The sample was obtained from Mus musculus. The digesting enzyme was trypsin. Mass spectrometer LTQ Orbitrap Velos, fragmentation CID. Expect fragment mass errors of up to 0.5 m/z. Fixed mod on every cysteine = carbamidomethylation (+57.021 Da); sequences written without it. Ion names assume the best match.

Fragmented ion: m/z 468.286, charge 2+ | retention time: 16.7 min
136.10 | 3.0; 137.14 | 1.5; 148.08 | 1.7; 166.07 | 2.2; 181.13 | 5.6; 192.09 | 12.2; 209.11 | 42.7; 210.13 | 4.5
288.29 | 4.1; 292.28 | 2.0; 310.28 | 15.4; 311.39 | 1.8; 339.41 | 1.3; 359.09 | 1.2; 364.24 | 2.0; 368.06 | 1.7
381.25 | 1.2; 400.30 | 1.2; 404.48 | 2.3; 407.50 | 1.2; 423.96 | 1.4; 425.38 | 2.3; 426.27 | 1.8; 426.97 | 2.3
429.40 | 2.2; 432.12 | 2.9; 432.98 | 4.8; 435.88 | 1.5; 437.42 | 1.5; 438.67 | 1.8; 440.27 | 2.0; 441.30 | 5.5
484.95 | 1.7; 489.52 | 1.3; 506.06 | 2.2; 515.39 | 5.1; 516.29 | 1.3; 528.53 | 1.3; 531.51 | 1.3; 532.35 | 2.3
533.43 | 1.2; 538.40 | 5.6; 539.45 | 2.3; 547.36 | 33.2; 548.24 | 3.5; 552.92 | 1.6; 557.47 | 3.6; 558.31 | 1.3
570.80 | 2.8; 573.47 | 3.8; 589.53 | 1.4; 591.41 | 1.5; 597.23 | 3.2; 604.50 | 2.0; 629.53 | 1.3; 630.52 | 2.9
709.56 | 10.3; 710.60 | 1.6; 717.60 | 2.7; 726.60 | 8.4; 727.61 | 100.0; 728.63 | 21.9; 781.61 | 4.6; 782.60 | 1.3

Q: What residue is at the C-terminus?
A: It is lysine (K).

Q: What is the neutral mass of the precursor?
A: With 1.00728 as the proton mass, (m/z − 1.00728) × 2 = 934.557 Da.

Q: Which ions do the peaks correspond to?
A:
  404.48 y3
  630.52 y5
  727.61 y6
  432.98 y7²⁺
  209.11 b2
  532.35 b5
  781.61 b7
  709.56 y6-H2O
  192.09 b2-NH3
  288.29 b3-H2O
  181.13 a2
  710.60 y6-H2O+i
  728.63 y6+i
  782.60 b7+i

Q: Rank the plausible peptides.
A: AHPPELK(+8)K(+8) (confidence 99%)

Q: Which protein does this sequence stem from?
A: Small nuclear ribonucleoprotein G (Snrpg, P62309), residues 4 to 11.